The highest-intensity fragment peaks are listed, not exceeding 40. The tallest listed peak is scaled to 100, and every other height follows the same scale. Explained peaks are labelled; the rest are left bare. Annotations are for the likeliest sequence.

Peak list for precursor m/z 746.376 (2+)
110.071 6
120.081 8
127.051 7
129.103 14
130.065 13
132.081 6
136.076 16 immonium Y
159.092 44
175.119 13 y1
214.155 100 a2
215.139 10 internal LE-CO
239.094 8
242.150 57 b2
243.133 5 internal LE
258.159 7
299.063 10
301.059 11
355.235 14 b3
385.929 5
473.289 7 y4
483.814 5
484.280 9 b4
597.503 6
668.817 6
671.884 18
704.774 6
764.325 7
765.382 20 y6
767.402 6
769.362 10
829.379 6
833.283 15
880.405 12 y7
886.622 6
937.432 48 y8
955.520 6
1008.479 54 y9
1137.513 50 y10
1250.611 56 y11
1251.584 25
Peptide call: [Carbamidomethyl]-ALLEAGDYEGLQR
Match probability: 0.65

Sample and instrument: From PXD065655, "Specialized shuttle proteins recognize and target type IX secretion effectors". The biological material was derived from Flavobacterium johnsoniae. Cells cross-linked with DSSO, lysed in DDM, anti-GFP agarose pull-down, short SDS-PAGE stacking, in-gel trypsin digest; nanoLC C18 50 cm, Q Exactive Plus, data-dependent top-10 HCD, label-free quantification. The sample: strain: CJ1827 (streptomycin-resistant derivative of ATCC 17061); material: cell lysate; medium: Casitone Yeast Extract (CYE); extract: anti-GFP co-immunoprecipitation after DSSO cross-linking. Protein cleavage by trypsin. Spectra from Q Exactive Plus. Multiply charged fragments may be listed at their singly charged m/z, since the data were charge-deconvoluted.